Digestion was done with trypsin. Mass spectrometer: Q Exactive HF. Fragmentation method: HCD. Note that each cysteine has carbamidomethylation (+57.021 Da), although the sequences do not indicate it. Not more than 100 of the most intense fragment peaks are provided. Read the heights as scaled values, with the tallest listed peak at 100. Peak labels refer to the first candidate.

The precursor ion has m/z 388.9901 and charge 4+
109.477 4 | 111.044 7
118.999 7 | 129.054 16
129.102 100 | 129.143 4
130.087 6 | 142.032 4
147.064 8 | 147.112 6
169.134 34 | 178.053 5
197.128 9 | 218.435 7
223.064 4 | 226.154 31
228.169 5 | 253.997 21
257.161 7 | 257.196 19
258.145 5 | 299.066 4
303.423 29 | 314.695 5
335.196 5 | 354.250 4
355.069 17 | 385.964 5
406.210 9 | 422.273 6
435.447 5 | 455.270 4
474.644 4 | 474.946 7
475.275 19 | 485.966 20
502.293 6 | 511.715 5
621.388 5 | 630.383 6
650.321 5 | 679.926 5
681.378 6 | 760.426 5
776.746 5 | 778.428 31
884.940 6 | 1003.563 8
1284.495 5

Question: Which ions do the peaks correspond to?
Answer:
* 129.102 = y1-H2O
* 130.087 = y1-NH3
* 147.112 = y1
* 257.161 = y2-H2O
* 258.145 = y2-NH3
* 335.196 = y8+++
* 354.250 = int(KKP)
* 406.210 = y3
* 422.273 = b4
* 485.966 = y12+++
* 502.293 = y8++
* 630.383 = y10++
* 679.926 = y11++
* 681.378 = y5
* 778.428 = y6
* 1003.563 = y8

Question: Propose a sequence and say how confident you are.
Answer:
1) PPVKKPKPFKMQK, 99%

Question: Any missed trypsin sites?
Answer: 2 missed, following K4 and K10.

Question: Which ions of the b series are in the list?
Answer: b4.

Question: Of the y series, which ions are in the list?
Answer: y1, y3, y5, y6, y8, y10, y11 and y12.

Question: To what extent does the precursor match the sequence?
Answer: m/z calculated: 388.9904. Resulting error: -0.7 ppm.